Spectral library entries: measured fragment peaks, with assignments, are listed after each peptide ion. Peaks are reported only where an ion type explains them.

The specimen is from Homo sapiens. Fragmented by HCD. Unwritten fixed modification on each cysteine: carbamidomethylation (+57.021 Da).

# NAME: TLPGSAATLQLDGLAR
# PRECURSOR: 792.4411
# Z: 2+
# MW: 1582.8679
m/z	I(rel)	annotation
155.081	12	internal PG
175.119	16	y1
187.144	29	a2
215.139	10	b2
242.113	17	internal PGS
242.149	7	internal LQ
313.151	15	internal PGSA
384.186	14	internal PGSAA
416.261	28	y4
531.289	13	y5
580.309	9	b7-H2O
644.374	14	y6
676.370	28	y14-H2O 2+
685.374	100	y14 2+
772.431	29	y7
885.516	19	y8
986.563	36	y9
1057.601	23	y10
1128.636	9	y11
1215.662	9	y12
1272.689	11	y13
1369.739	22	y14
Probability: 99%

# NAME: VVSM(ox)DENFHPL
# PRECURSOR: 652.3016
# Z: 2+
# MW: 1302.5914
m/z	I(rel)	annotation
110.071	16	imm(H)
120.080	7	imm(F)
171.148	100	a2
199.143	63	b2
229.153	50	y2
235.073	11	internal SM(ox)
366.211	13	y3
521.234	10	y9-CH4SO 2+
553.232	70	y9 2+
602.764	17	y10 2+
627.321	9	y5
643.294	9	parent-H2O 2+
643.794	11	parent-H2O 2+ M+1
756.364	13	y6
871.391	37	y7
1018.421	11	y8
1041.461	19	y9-CH4SO
1075.442	9	b9
1105.457	94	y9
Probability: 99%

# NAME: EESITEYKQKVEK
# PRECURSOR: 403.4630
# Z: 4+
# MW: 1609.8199
m/z	I(rel)	annotation
129.103	36	y1-H2O
130.087	10	y1-NH3
136.076	15	imm(Y)
147.113	18	y1
173.129	100	internal SI-CO
201.124	13	internal SI
231.098	26	a2
241.082	16	b2-H2O
258.145	10	y2-H2O
276.156	8	y2
328.113	7	b3-H2O
375.222	7	y3
380.240	8	y6 2+
384.881	27	y9 3+
461.772	44	y7 2+
503.319	6	y4
517.290	24	y8-H2O 2+
526.294	14	y8 2+
567.812	11	y9-H2O 2+
576.818	93	y9 2+
631.382	13	y5
759.476	8	y6
922.537	14	y7
Probability: 99%

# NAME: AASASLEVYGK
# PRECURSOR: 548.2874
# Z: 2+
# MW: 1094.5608
m/z	I(rel)	annotation
115.087	100	a2
129.102	36	y1-H2O
130.086	20	y1-NH3
131.082	37	internal AS-CO
136.076	78	imm(Y)
143.082	75	b2
147.113	35	y1
159.076	33	internal AS
173.128	13	internal SL-CO
193.097	30	internal YG-CO
201.123	16	internal SL
204.134	38	y2
212.103	40	b3-H2O
221.092	11	internal YG
230.113	29	b3
283.140	16	b4-H2O
330.166	13	internal SLE
367.197	59	y3
466.266	29	y4
468.245	16	y9-H2O 2+
595.309	34	y5
708.393	26	y6
795.425	75	y7
866.464	30	y8
953.494	60	y9
Probability: 99%